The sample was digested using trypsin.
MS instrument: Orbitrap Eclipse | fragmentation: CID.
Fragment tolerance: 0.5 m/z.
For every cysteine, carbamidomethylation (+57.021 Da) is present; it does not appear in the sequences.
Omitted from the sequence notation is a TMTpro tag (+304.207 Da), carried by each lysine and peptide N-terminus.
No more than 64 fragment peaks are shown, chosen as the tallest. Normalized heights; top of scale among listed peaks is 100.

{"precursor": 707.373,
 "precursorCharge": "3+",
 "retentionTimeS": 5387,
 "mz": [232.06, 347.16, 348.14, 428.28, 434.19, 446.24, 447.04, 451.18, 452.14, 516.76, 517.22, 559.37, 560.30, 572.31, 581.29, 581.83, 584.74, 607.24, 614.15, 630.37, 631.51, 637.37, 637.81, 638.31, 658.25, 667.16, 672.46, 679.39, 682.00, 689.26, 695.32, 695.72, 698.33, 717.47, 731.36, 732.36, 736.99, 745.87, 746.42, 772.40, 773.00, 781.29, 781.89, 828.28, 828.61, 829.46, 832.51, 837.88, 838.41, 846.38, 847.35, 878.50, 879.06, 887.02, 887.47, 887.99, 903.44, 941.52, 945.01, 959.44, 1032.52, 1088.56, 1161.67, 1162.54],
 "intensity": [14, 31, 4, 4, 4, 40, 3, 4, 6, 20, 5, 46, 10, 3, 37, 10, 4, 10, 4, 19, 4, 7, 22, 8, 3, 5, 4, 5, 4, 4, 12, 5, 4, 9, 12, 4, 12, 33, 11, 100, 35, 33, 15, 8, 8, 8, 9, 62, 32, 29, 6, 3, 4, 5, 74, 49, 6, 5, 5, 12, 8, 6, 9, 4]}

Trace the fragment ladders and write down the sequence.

Precursor m/z = 707.373, charge = 3+, neutral mass = 2119.097 Da.

For the y series, read from the C-terminus and start from water plus a proton (19.018):
y2 232.06: +213.04 = a gap (could be G + R, or N + V, in either order)
y3 347.16: +115.10 = D
y4 446.24: +99.08 = V
y5 559.37: +113.13 = L/I
y6 630.37: +71.00 = A
y7 731.36: +100.99 = T
y8 846.38: +115.02 = D
y9 959.44: +113.06 = L/I
y10 1088.56: +129.12 = E
Beyond the last y ion, up to the whole peptide (MH+): 1031.54 = an unassigned stretch

Here is the b series, read from the N-terminus and starting from a proton (1.007):
b1 434.19: +433.18 = E with the terminal +304.21
b(n) 717.47: +283.28 = a gap (could be P + W, in either order)
b(n) 832.51: +115.04 = D
b(n) 903.44: +70.93 = A
b(n) 1032.52: +129.08 = E
b(n) 1161.67: +129.15 = E

Reading, N- to C-terminus: E(283.28 Da)DAEELDTALVD(213.04 Da) (unresolved stretches are given as masses). Each L may be isoleucine.

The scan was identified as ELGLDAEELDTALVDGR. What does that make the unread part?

283.28 Da is LGL, whose residues add up to 283.190.
213.04 Da is GR, whose residues add up to 213.123.
Peptide mass: 2119.097 Da (calculated).

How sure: 99%
Fragment assignments: 232.06 y2, 347.16 y3, 428.28 y4-H2O, 434.19 b1, 446.24 y4, 447.04 y4 M+1, 516.76 b7^2, 559.37 y5, 560.30 y5 M+1, 572.31 b8-H2O^2, 581.29 b8^2, 630.37 y6, 631.51 y6 M+1, 637.81 b9^2, 695.32 b10^2, 717.47 b4, 731.36 y7, 732.36 y7 M+1, 736.99 b11-H2O^2, 745.87 b11^2, 772.40 b12-H2O^2, 781.29 b12^2, 832.51 b5, 837.88 b13^2, 846.38 y8, 847.35 y8 M+1, 878.50 b14-H2O^2, 887.47 b14^2, 903.44 b6, 941.52 y9-H2O, 945.01 b15^2, 959.44 y9, 1032.52 b7, 1088.56 y10, 1161.67 b8, 1162.54 b8 M+1